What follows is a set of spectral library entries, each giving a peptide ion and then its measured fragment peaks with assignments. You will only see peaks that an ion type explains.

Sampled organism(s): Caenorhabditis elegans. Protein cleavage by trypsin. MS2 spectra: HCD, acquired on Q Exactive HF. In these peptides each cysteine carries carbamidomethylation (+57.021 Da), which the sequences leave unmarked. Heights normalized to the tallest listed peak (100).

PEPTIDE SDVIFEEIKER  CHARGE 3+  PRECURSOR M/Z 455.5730
(120.081 100) [Imm-F] / (175.072 46) [a(2)] / (175.119 41) [y(1)] / (203.066 58) [b(2)] / (302.137 17) [b(3)] / (393.211 10) [y(6)-18^2] / (402.216 9) [y(6)^2] / (432.256 23) [y(3)]
(475.751 85) [y(7)^2] / (532.293 30) [y(8)^2] / (545.338 27) [y(4)] / (581.824 7) [y(9)^2] / (674.380 45) [y(5)] / (803.425 60) [y(6)] / (950.491 69) [y(7)]
Estimated confidence: 0.99